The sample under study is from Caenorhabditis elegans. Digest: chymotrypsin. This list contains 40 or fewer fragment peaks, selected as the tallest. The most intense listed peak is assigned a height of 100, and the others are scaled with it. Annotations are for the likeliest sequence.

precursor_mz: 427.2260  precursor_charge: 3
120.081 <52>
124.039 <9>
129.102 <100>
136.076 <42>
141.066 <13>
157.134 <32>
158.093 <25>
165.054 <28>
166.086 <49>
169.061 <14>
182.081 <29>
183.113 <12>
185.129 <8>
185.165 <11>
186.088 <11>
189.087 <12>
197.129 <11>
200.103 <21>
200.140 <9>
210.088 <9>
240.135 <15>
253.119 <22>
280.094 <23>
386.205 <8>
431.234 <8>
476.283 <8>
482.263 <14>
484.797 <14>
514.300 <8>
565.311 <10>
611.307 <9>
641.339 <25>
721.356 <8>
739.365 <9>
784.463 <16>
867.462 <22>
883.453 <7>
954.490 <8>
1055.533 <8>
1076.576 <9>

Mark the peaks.
166.086 -> y1, 253.119 -> y2, 482.263 -> y4, 611.307 -> y5, 739.365 -> y6, 867.462 -> y7, 186.088 -> b2, 721.356 -> y6-H2O, 1076.576 -> y9-H2O, 169.061 -> b2-NH3, 158.093 -> a2, 386.205 -> int. KQE, 514.300 -> int. KQEK, 120.081 -> Imm-F

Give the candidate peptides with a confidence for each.
#1 NAQVKQEKTSF 0.99

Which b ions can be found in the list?
b2.